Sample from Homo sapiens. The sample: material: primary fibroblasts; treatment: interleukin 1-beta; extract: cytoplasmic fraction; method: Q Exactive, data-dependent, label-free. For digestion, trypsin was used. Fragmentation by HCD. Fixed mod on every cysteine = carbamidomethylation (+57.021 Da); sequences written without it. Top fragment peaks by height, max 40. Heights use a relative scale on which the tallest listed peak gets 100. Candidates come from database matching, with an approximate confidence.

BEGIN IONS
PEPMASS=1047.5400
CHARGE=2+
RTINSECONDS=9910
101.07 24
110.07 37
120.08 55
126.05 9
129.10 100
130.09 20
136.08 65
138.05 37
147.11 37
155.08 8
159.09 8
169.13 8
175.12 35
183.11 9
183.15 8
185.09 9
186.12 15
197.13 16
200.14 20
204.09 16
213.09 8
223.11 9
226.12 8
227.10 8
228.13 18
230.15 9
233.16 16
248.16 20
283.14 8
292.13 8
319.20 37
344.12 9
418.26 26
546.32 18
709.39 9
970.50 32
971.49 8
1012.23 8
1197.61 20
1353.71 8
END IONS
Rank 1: LGVNNNQGVNIFNYQVATK with an M+1 precursor (outside chance); alternatively LGVNN(deam)NQGVNIFNYQVATK (outside chance); alternatively LGVNNN(deam)QGVNIFNYQVATK (outside chance); alternatively LGVN(deam)NNQGVNIFNYQVATK (outside chance)
Measured neutral mass: 2093.065 Da (M+1 peak)
Ion assignments under the best match: 147.11 is y1; 248.16 is y2; 319.20 is y3; 418.26 is y4; 546.32 is y5; 709.39 is y6; 970.50 is y8; 1197.61 is y10; 1353.71 is y12; 129.10 is y1-H2O; 130.09 is y1-NH3; 230.15 is y2-H2O; 200.14 is NI-CO internal; 228.13 is NI internal; 292.13 is YQ internal; 101.07 is imm(Q); 120.08 is imm(F); 136.08 is imm(Y)